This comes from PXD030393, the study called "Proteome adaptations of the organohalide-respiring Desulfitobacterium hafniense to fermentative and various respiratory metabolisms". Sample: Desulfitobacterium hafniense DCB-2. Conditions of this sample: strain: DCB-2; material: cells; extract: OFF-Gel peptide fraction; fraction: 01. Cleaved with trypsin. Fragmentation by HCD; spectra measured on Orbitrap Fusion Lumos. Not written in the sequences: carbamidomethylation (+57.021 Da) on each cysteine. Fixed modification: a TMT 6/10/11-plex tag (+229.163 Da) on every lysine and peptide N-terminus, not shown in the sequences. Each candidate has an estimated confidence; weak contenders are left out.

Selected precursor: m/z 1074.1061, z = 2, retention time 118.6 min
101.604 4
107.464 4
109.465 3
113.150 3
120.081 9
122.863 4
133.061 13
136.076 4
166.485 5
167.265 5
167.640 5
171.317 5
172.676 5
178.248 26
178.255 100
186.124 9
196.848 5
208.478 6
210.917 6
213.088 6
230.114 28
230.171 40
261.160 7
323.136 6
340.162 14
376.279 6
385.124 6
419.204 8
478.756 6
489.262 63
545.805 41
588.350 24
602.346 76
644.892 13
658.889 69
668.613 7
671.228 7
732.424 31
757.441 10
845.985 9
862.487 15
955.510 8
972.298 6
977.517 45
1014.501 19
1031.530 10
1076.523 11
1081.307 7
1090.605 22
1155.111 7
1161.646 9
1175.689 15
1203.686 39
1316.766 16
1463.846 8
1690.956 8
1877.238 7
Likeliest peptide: CKDDLLIFLNVQPN
Chance of being right: 99%
Modifications: only the fixed ones
Elemental formula: C91[13C]8H161N21[15N]2O27S
Theoretical neutral mass: 2146.1862 Da
Matched intensity: 41%
Bonds covered: 9 of 13
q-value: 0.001
Species: Desulfitobacterium hafniense
Order not shown by the fragments: C1-D3, L9-N10, V11-Q12
Peak annotations: 133.061 [y1], 230.114 [y2], 862.487 [b3], 977.517 [b4], 1090.605 [b5], 1203.686 [b6], 1316.766 [b7], 658.889 [b7^2+], 1463.846 [b8], 732.424 [b8^2+], 1690.956 [b10], 845.985 [b10^2+], 213.088 [y2-17], 340.162 [y3-18], 1175.689 [a6], 120.081 [immonium F], 230.171 [cleaved tag]